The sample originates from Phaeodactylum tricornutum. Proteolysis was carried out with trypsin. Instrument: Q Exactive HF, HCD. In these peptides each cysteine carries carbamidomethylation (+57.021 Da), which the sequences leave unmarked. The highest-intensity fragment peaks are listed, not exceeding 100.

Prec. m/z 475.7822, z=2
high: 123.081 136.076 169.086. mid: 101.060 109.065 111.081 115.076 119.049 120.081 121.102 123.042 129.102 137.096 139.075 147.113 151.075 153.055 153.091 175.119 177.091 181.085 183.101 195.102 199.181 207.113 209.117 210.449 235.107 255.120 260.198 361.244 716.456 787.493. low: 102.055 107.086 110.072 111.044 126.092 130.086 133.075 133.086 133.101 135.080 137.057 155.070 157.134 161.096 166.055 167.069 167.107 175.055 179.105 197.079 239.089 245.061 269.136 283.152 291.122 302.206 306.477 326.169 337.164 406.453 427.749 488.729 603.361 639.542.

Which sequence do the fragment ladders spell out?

Since the precursor at m/z 475.7822 has charge 2+, its neutral mass is 949.550 Da.

y series | from C-terminus | start H2O + H+ (19.018):
y1 147.113: +128.095 = K
y2 260.198: +113.085 = L/I
y3 361.244: +101.046 = T
y(n) 716.456: +355.212 = unidentified residues
y(n) 787.493: +71.037 = A
Intact peptide (MH+) less the final y ion: 163.06 = Y

From these steps alone: YA<355.212>TLK. L stands for leucine or isoleucine, which have the same mass.

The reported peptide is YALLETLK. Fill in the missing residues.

Gap 355.212 -> LLE (355.211)
Total: 949.548 Da calculated, 949.550 Da from the precursor.

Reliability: 99%
Ion assignments:
mz,ion
102.055,imm(E)
129.102,y1-H2O+
130.086,y1-NH3+
136.076,imm(Y)
147.113,y1+
207.113,a2+
235.107,b2+
260.198,y2+
361.244,y3+
716.456,y6+
787.493,y7+